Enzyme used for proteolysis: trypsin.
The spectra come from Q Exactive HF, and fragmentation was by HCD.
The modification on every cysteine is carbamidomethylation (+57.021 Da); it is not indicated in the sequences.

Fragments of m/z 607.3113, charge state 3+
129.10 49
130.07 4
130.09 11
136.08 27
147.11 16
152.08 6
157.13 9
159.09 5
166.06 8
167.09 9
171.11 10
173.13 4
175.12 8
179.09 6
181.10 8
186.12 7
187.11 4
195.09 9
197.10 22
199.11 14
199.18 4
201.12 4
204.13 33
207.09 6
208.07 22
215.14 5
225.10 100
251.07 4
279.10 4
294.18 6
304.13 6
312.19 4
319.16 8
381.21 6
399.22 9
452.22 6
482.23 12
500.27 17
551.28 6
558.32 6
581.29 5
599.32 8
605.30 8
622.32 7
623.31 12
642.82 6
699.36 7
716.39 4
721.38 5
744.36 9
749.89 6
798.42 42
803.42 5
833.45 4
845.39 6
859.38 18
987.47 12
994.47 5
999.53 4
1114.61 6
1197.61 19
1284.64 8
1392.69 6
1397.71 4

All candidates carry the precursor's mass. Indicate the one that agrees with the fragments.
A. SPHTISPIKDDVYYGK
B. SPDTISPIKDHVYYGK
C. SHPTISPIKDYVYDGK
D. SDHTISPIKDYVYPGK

Answer C: SHPTISPIKDYVYDGK. Tally of matched b and y ions: 14 for A, 2 for B, 19 for C and 2 for D.

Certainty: 99%
Annotation: 129.10 is y1-H2O+; 130.09 is y1-NH3+; 136.08 is Y immonium; 147.11 is y1+; 171.11 is int PT-CO; 173.13 is int IS-CO; 181.10 is int PT-H2O; 186.12 is y2-H2O+; 187.11 is y2-NH3+; 197.10 is a2+; 199.11 is int PT; 201.12 is int IS; 204.13 is y2+; 207.09 is b2-H2O+; 215.14 is int TI; 225.10 is b2+; 279.10 is int DY; 294.18 is int PTI-H2O; 312.19 is int PTI; 319.16 is y3+; 399.22 is int PTIS; 482.23 is y4+; 581.29 is y5+; 599.32 is y10++; 605.30 is b6-H2O+; 623.31 is b6+; 642.82 is y11++; 699.36 is y12++; 744.36 is y6+; 749.89 is y13++; 798.42 is y14++; 833.45 is b8+; 859.38 is y7+; 987.47 is y8+; 1197.61 is y10+; 1284.64 is y11+; 1397.71 is y12+